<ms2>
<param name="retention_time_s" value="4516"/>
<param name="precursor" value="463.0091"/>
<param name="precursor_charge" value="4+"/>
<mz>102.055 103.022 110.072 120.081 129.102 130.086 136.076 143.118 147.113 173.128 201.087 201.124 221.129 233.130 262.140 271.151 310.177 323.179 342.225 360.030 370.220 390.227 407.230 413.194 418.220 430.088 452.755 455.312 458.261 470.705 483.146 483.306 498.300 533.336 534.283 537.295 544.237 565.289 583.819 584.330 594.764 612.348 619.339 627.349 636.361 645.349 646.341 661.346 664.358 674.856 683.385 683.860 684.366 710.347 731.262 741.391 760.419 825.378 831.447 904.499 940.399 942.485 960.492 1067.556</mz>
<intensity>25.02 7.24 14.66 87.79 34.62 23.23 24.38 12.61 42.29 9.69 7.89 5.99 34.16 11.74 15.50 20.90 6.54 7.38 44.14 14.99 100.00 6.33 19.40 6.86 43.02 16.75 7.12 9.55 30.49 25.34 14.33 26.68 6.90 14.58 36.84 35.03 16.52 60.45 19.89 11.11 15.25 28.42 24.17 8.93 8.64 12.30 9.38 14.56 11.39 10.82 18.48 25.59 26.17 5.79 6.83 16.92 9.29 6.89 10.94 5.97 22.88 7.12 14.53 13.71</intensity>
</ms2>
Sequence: RNVIEAVYNRLNPYK (confidence 99%)
Modifications: none
Monoisotopic mass: 1848.0006 Da
Intensity explained: 46%
Bond coverage: 10 of 14
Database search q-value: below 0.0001
Organism: Mus musculus
Order not shown by the fragments: R1-N2, N9-N12
Peak labels: 102.055 imm. E; 129.102 y1-H2O; 130.086 y1-NH3; 136.076 imm. Y; 147.113 y1; 271.151 b2; 310.177 y2; 342.225 a3; 370.220 b3; 407.230 y3; 452.755 y7²⁺; 455.312 a4; 483.306 b4; 534.283 y8²⁺; 583.819 y9²⁺; 612.348 b5; 619.339 y10²⁺; 674.856 y11-H2O²⁺; 683.385 b6; 683.860 y11²⁺; 684.366 y11²⁺ iso1; 904.499 y7; 1067.556 y8

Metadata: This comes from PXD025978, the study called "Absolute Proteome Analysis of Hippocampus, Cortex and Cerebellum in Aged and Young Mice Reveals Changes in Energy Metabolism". Sample source (organism): Mus musculus. Digestion: trypsin. The instrument in this experiment was Q Exactive HF; ions were fragmented by HCD.